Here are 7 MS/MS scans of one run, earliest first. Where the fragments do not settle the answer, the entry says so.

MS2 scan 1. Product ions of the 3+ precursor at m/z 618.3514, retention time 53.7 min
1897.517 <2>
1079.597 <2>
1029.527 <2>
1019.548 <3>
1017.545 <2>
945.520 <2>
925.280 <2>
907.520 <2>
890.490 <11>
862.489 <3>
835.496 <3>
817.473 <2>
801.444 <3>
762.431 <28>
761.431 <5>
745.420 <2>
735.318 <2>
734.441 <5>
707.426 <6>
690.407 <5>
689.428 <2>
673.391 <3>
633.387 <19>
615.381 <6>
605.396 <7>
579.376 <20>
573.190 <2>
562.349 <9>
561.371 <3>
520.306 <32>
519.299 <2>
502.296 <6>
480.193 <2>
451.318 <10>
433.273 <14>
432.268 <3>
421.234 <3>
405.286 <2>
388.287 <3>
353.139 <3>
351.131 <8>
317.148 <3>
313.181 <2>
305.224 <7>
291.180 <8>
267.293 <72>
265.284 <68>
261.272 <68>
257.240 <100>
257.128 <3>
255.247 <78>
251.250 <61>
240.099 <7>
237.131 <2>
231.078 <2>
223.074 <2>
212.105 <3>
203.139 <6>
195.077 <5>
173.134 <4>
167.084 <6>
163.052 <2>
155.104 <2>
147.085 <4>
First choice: [+304.2071]-QSLEQQQQQK[+304.2071]
ID confidence: 99%
Alternatives: nothing close
Chemical formula: C66[13C]14H135N19[15N]4O26
Bond coverage: 9 of 9
Stretches of unproven order: none
Ions assigned: 433.273 [b1]; 451.318 [y1]; 502.296 [b2-H2O]; 520.306 [b2]; 561.371 [y2-H2O]; 562.349 [y2-NH3]; 579.376 [y2]; 605.396 [a3]; 615.381 [b3-H2O]; 633.387 [b3]; 689.428 [y3-H2O]; 690.407 [y3-NH3]; 707.426 [y3]; 734.441 [a4]; 762.431 [b4]; 835.496 [y4]; 862.489 [a5]; 890.490 [b5]

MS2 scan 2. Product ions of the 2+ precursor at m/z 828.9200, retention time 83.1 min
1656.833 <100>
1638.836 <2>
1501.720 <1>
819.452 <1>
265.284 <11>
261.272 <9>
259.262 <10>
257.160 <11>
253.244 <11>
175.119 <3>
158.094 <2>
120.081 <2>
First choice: [+304.2071]-GISQEQMQEFR
ID confidence: 60%
Alternatives: nothing close
Ions assigned: 120.081 [Imm-F]; 158.094 [y1-NH3]; 175.119 [y1]; 819.452 [b5]; 1656.833 [precursor]

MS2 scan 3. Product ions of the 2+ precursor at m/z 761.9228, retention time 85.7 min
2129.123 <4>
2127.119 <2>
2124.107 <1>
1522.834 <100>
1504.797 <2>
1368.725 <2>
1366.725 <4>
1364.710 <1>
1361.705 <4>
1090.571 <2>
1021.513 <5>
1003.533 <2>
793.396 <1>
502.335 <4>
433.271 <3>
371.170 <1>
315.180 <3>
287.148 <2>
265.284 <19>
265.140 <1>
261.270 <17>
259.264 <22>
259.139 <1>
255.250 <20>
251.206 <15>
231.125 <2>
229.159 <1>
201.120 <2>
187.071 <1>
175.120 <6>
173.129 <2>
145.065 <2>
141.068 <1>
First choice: [+304.2071]-QSGESIDIITR
ID confidence: 90%
Alternatives: nothing close
Chemical formula: C58[13C]7H112N16[15N]2O23
Bond coverage: 5 of 10
Stretches of unproven order: G3-S5, I6-D7, I8-T10
Ions assigned: 175.120 [y1]; 259.139 [y2-NH3]; 433.271 [b1]; 502.335 [y4]; 793.396 [b5]; 1003.533 [y9]; 1021.513 [b7]; 1090.571 [y10]; 1522.834 [precursor]

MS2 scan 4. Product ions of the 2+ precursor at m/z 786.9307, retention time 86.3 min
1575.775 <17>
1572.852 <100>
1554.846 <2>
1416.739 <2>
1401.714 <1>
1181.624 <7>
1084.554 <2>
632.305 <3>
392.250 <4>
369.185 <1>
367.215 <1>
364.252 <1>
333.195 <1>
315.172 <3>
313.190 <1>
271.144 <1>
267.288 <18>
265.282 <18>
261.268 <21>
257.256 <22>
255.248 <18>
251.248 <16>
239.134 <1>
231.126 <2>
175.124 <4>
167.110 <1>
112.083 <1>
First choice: [+304.2071]-SPPLLESPDASR
ID confidence: 90%
Alternatives: nothing close
Chemical formula: C62[13C]7H114N16[15N]2O23
Bond coverage: 3 of 11
Stretches of unproven order: P3-E6, S7-R12
Ions assigned: 315.172 [y3-H2O]; 364.252 [a1]; 392.250 [b1]; 632.305 [y6]; 1084.554 [y10]; 1181.624 [y11]; 1572.852 [precursor]

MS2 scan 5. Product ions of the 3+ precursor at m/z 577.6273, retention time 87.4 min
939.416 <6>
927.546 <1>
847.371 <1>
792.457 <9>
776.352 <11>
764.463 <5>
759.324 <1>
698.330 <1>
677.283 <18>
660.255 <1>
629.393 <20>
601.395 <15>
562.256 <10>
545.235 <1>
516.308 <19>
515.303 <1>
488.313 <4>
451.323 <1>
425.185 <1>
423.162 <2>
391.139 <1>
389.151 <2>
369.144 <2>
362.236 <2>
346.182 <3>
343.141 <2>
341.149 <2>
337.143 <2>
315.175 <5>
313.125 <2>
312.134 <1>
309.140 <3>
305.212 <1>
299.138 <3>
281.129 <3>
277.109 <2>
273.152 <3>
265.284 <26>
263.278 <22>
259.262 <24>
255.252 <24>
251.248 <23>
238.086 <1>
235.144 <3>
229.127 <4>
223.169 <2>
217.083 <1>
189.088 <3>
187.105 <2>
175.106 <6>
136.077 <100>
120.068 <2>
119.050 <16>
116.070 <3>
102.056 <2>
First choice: [+304.2071]-GPGLYYVDSEGNR
ID confidence: 99%
Alternatives: nothing close
Chemical formula: C70[13C]7H116N18[15N]2O25
Bond coverage: 8 of 12
Stretches of unproven order: P2-G3, S9-E10, G11-R13
Ions assigned: 102.056 [Imm-E]; 136.077 [Imm-Y]; 189.088 [internal SE-CO]; 217.083 [internal SE]; 305.212 [intact tag]; 346.182 [y3]; 362.236 [b1]; 488.313 [a3]; 516.308 [b3]; 545.235 [y5-NH3]; 562.256 [y5]; 601.395 [a4]; 629.393 [b4]; 660.255 [y6-NH3]; 677.283 [y6]; 759.324 [y7-NH3]; 764.463 [a5]; 776.352 [y7]; 792.457 [b5]; 939.416 [y8]

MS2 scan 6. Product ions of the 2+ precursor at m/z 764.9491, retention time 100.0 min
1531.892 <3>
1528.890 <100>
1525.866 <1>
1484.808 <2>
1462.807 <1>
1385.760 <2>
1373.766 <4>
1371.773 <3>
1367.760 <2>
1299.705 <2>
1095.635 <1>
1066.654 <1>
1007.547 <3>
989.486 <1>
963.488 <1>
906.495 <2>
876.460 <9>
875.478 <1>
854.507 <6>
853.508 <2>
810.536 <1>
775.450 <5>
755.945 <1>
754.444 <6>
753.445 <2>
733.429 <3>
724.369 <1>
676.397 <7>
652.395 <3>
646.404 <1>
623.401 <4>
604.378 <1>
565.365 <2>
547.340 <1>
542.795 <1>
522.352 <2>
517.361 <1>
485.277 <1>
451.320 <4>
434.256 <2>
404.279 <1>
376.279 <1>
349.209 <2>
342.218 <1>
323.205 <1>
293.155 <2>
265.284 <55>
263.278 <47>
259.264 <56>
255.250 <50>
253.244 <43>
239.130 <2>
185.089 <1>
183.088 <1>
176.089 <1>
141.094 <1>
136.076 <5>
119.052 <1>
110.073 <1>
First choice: [+304.2071]-ELEVMTAK[+304.2071]
ID confidence: 90%
Alternatives: nothing close
Chemical formula: C55[13C]14H119N11[15N]4O20S
Bond coverage: 7 of 7
Stretches of unproven order: none
Ions assigned: 434.256 [b1]; 451.320 [y1]; 522.352 [y2]; 547.340 [b2]; 623.401 [y3]; 676.397 [b3]; 754.444 [y4]; 755.945 [precursor-H2O^2]; 775.450 [b4]; 853.508 [y5]; 906.495 [b5]; 1007.547 [b6]; 1095.635 [y7]; 1528.890 [precursor]

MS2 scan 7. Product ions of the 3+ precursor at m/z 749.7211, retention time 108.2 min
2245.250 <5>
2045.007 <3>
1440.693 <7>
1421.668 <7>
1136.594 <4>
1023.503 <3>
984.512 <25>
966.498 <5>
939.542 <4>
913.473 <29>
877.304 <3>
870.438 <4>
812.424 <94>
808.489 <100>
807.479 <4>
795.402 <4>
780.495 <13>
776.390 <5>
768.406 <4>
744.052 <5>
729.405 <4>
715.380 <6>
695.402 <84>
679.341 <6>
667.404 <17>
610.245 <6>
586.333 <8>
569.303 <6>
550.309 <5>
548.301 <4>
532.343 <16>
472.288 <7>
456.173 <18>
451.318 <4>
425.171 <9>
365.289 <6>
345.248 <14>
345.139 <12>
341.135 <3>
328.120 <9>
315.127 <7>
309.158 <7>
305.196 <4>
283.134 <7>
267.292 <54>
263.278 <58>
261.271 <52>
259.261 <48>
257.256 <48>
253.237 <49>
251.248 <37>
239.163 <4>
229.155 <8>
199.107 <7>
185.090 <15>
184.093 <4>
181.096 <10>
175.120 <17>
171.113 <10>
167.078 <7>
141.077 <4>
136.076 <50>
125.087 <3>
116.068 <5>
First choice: [+304.2071]-LGGYLPDDQATPENPTVR
ID confidence: 99%
Alternatives: nothing close
Chemical formula: C92[13C]7H156N24[15N]2O33
Bond coverage: 10 of 17
Stretches of unproven order: L1-G3, P6-Q9, P15-V17
Ions assigned: 136.076 [Imm-Y]; 171.113 [internal TP-CO]; 175.120 [y1]; 181.096 [internal TP-H2O]; 199.107 [internal TP]; 456.173 [internal PDDQ]; 472.288 [y4]; 532.343 [b3]; 569.303 [y5-NH3]; 586.333 [y5]; 695.402 [b4]; 715.380 [y6]; 744.052 [precursor-NH3^3]; 780.495 [a5]; 795.402 [y7-NH3]; 808.489 [b5]; 812.424 [y7]; 913.473 [y8]; 966.498 [y9-H2O]; 984.512 [y9]; 1421.668 [y13-H2O]

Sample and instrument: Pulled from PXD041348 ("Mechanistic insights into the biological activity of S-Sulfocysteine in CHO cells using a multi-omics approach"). The sample is from Cricetulus griseus. Recorded for this sample: run type: fraction series; strain: CHO-K1 GS; material: cells; extract: tryptic peptides, high pH reversed-phase fraction; fraction: fraction 2. Proteins were subjected to digestion with trypsin. Measurements were performed with timsTOF Pro as the instrument.